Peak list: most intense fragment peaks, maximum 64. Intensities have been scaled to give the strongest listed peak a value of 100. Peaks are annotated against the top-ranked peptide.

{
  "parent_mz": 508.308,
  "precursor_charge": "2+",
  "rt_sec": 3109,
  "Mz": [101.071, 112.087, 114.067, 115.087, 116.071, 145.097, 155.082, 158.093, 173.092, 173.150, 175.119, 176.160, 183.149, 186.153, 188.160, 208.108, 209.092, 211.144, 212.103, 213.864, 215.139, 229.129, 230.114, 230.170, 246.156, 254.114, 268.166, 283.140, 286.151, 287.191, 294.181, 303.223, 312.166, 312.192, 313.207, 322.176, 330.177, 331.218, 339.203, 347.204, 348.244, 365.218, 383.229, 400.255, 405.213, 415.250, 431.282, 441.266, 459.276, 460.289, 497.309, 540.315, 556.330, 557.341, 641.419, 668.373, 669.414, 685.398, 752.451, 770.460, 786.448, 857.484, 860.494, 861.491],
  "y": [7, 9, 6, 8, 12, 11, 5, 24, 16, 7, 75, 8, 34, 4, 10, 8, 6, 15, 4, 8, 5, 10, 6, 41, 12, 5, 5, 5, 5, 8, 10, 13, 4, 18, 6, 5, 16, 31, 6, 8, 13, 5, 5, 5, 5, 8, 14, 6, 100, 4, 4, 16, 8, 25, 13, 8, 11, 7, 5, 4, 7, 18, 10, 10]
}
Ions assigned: 175.119 y1 +R, 246.156 y2 +A, 347.204 y3 +T, 460.289 y4 +I, 557.341 y5 +P, 685.398 y6 +Q, 331.218 b1 +[TMT6plex]-T, 459.276 b2 +Q, 556.330 b3 +P, 669.414 b4 +I, 770.460 b5 +T, 158.093 y1-NH3, 229.129 y2-NH3, 330.177 y3-NH3, 540.315 y5-NH3, 668.373 y6-NH3, 441.266 b2-H2O, 752.451 b5-H2O, 303.223 a1, 431.282 a2, 641.419 a4, 145.097 internal TA-CO, 155.082 internal TA-H2O, 173.092 internal TA, 183.149 internal PI-CO, 211.144 internal PI, 215.139 internal IT, 294.181 internal PIT-H2O, 312.192 internal PIT, 339.203 internal QPI, 383.229 internal PITA, 101.071 Q immonium, 112.087 R-NH3 immonium, 230.170 whole tag
Proposed peptides:
1) [TMT6plex]-TQPITAR (0.99)
Calculated mass: 1014.6025 Da
Share of listed intensity explained: 73%
Bonds covered: 6 of 6
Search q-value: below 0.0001
Protein match: DNA replication licensing factor Mcm3 (Mcm3, Q9XYU1)
Location: 604-610

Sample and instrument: Species of origin: Drosophila melanogaster. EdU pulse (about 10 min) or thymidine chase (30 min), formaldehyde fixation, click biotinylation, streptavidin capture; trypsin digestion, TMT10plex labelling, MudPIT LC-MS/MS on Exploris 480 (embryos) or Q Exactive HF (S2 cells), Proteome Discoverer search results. The sample: material: whole embryos; time: 3-5 h after egg laying (post-MZT); extract: iPOND streptavidin pull-down of EdU-labelled nascent chromatin; multiplexed conditions: EdU pulse and thymidine chase replicates. Enzyme: trypsin. Peptide fragmentation: HCD.